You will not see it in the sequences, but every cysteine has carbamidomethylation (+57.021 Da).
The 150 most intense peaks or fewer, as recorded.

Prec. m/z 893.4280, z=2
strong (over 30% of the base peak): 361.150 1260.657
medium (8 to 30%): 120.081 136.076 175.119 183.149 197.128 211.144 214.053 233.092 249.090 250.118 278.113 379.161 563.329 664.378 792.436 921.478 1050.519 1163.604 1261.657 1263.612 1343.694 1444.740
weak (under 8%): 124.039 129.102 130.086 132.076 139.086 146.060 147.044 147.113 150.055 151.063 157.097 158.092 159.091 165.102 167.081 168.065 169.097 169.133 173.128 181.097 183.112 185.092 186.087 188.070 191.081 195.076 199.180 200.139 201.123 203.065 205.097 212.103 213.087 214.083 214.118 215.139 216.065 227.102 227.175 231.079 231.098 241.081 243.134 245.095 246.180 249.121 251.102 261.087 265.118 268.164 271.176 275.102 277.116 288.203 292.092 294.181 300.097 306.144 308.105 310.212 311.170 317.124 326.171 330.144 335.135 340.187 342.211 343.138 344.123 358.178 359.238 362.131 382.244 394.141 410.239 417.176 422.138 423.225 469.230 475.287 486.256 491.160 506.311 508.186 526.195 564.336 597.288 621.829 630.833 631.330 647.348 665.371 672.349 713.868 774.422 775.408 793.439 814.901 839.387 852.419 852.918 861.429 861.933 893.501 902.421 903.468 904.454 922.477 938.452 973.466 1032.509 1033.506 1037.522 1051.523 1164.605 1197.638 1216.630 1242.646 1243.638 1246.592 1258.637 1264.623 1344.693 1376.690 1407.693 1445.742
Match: NYTM[Oxidation]PLEEQTGFAIR
Match confidence: near certain
Mods: oxidation on M4; Precursor mass error: +0.6 ppm; Order taken from the database: N1-Y2
Assignments: imm F (120.081), imm Y (136.076), y1-NH3+ (158.092), y1+ (175.119), internal PL-CO (183.149), internal GF (205.097), internal PL (211.144), internal LE-CO (215.139), internal TM[Oxidation]-H2O (231.079), internal LE (243.134), internal M[Oxidation]P (245.095), internal TM[Oxidation] (249.090), a2+ (250.118), b2-NH3+ (261.087), internal YT (265.118), y2-NH3+ (271.176), b2+ (278.113), y2+ (288.203), internal TGF (306.144), internal PLE (340.187), y3-NH3+ (342.211), internal M[Oxidation]PL (358.178), y3+ (359.238), b3-H2O+ (361.150), b3-NH3+ (362.131), b3+ (379.161), internal PLEE (469.230), y4+ (506.311), b4-H2O+ (508.186), b4+ (526.195), y5+ (563.329), y5+ isotope (564.336), internal PLEEQ (597.288), y11-H2O++ (621.829), y11++ (630.833), y11++ isotope (631.330), y6-NH3+ (647.348), y6+ (664.378), y7-H2O+ (774.422), y7-NH3+ (775.408), y7+ (792.436), y7+ isotope (793.439), p-CH4SO++ (861.429), p-CH4SO++ isotope (861.933), y8-H2O+ (903.468), y8-NH3+ (904.454), y8+ (921.478), y8+ isotope (922.477), y9-H2O+ (1032.509), y9-H2O+ isotope (1033.506), y9+ (1050.519), y9+ isotope (1051.523), y10+ (1163.604), y10+ isotope (1164.605), y11-H2O+ (1242.646), y11-H2O+ isotope (1243.638), y11+ (1260.657), y11+ isotope (1261.657), y12-CH4SO+ (1343.694), y12-CH4SO+ isotope (1344.693), y12+ (1407.693), y13-CH4SO+ (1444.740), y13-CH4SO+ isotope (1445.742)
Likely co-fragmented peptide: VNPVIPEVVNQVCYR (2+, m/z 893.47): b2+ (214.118), b3+ (311.170), b4+ (410.239), y6+ (839.387), y7+ (938.452), y8+ (1037.522), y10+ (1263.612), y11+ (1376.690)

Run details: enzyme=trypsin. Which instrument? Q Exactive.